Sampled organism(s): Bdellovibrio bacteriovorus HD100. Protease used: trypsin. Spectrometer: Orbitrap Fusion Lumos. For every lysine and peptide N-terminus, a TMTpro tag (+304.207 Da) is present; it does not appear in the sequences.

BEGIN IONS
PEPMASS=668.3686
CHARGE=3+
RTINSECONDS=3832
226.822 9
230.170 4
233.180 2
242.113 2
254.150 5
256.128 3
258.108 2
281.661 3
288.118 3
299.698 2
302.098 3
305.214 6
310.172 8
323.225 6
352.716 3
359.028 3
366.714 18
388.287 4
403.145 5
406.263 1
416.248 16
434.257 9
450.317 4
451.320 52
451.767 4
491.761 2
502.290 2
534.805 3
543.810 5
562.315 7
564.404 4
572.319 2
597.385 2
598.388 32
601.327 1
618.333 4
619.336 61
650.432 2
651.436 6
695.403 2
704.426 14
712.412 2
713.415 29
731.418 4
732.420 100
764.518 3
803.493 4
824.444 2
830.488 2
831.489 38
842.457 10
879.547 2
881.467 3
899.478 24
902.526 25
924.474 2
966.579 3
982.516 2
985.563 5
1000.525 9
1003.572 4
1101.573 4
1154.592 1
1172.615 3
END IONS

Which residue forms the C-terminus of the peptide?
Lysine [K].

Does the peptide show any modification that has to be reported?
No, there is none to report.

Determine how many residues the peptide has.
Number of residues: 13.

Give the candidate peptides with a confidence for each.
EQGLVATTGEDFK
Estimated probability: 99%
Not ruled out: none

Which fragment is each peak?
int. TGE 288.118, y2²⁺ 299.698, int. GED 302.098, whole tag 305.214, int. TGED 403.145, a1 406.263, b1 434.257, y1 451.320, y6-H2O²⁺ 491.761, b2 562.315, y2 598.388, b3-H2O 601.327, b3 619.336, y3-H2O 695.403, a4 704.426, y3 713.415, b4 732.420, a5 803.493, y4-H2O 824.444, b5 831.489, y4 842.457, y5-H2O 881.467, y5 899.478, b6 902.526, y6-H2O 982.516, b7-H2O 985.563, y6 1000.525, b7 1003.572, y7 1101.573, y8-H2O 1154.592, y8 1172.615

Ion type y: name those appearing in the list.
y1, y2, y3, y4, y5, y6, y7 and y8.

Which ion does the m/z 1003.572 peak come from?
The identity of the m/z 1003.572 peak is b7: the first 7 residues (EQGLVAT), charge 1+.

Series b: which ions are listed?
b1, b2, b3, b4, b5, b6 and b7.